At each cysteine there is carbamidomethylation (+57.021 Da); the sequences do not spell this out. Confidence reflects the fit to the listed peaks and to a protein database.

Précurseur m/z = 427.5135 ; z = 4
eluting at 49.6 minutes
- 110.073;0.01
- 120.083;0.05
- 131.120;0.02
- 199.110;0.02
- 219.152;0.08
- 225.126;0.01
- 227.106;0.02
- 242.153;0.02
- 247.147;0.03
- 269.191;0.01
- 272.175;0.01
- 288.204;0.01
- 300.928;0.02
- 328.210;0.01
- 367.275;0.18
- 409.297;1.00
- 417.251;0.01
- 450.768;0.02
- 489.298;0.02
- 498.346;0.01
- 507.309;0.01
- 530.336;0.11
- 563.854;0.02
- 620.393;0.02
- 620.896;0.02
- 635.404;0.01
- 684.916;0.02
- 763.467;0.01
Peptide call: IQPEILLHQHLLPR
Probability correct: 0.90
Modified residues: none; Elemental formula: C79H131N23O19; Theoretical neutral mass: 1705.9992 Da; Precursor error: +15.0 ppm; Backbone bonds with an ion: 10 of 13; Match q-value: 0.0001; Protein's organism: Carnobacterium maltaromaticum; Neutral mass: 1706.025 Da; Residues the ladder does not order: I1-Q2, P13-R14
Labelled peaks: [(272.175, "y2"), (498.346, "y4"), (635.404, "y5"), (763.467, "y6"), (450.768, "y7(2+)"), (507.309, "y8(2+)"), (563.854, "y9(2+)"), (620.393, "y10(2+)"), (684.916, "y11(2+)"), (489.298, "y12(3+)"), (242.153, "b2"), (225.126, "b2-17"), (110.073, "Imm-H"), (620.896, "y10(2+) 13C")]

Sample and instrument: Peptides were produced with trypsin as the protease. Fragment spectra were generated by HCD and measured on Q Exactive HF-X.